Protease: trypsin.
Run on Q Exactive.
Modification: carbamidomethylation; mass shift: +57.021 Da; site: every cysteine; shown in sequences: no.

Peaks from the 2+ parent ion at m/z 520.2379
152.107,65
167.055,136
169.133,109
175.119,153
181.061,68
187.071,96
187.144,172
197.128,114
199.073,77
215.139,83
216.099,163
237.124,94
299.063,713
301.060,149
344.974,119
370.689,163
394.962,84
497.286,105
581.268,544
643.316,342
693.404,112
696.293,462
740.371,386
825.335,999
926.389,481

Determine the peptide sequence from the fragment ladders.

Precursor m/z = 520.2379, charge = 2+, neutral mass = 1038.461 Da.

y series, read from the C-terminus, starting from water plus a proton (19.018):
y1 175.119: +156.101 = R
y ion 581.268: +406.149 = a gap of unknown composition
y ion 696.293: +115.025 = D
y ion 825.335: +129.042 = E
y ion 926.389: +101.054 = T
From the last y ion to the intact peptide (MH+): 113.08 = L/I

Together the steps give LTED[gap 406.149]R, with each open stretch written as its mass. Leu and Ile weigh the same, so both are written L.

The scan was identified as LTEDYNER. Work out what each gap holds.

The gap of 406.149 is YNE, calculated 406.149.
Calculated mass 1038.462 Da; observed 1038.461 Da.

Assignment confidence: 0.99
Annotated peaks: {"175.119": "y1", "581.268": "y4", "696.293": "y5", "825.335": "y6", "926.389": "y7", "215.139": "b2", "197.128": "b2-H2O", "187.144": "a2"}